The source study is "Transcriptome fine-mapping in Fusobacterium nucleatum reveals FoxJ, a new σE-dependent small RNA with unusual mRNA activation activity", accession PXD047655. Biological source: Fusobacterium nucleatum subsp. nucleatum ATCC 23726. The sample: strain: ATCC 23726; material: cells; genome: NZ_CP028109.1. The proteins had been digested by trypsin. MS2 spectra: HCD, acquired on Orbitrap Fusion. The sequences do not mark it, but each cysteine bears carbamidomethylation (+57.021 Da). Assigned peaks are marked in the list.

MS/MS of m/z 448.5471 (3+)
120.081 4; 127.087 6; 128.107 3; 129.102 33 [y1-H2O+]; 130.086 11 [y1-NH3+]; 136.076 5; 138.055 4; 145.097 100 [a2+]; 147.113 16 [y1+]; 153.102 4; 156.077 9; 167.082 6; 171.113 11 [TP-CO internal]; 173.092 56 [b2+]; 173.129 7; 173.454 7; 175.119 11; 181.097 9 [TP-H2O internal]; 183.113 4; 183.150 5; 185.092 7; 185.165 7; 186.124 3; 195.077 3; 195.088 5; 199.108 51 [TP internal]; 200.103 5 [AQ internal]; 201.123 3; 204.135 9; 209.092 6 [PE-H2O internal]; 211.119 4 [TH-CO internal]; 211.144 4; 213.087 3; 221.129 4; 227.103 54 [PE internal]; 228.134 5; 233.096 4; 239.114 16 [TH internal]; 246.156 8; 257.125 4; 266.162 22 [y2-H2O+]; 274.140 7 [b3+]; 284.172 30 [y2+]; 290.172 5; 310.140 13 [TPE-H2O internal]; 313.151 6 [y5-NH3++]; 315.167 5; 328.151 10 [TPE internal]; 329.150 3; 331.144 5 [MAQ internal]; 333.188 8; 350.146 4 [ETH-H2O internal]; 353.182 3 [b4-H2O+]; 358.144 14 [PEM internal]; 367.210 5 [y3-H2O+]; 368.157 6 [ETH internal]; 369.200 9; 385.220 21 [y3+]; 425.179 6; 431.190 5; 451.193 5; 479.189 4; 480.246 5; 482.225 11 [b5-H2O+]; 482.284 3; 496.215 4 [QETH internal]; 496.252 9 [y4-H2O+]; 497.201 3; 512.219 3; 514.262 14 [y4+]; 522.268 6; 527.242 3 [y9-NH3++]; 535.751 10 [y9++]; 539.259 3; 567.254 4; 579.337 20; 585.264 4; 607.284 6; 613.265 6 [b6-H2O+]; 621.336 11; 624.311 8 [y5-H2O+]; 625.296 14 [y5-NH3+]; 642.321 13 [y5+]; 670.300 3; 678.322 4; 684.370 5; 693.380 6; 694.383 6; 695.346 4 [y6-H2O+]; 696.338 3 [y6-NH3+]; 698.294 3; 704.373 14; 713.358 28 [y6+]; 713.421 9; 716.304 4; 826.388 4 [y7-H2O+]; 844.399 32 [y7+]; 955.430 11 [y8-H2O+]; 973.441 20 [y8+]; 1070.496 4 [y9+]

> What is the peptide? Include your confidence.
TATPEMAQETHK (confidence 99%)
Probably co-isolated: VTNPIGHR [z=2] - 175.119 = y1+; 201.123 = b2+; 315.167 = b3+; 369.200 = y3+; 482.284 = y4+; 579.337 = y5+; 693.380 = y6+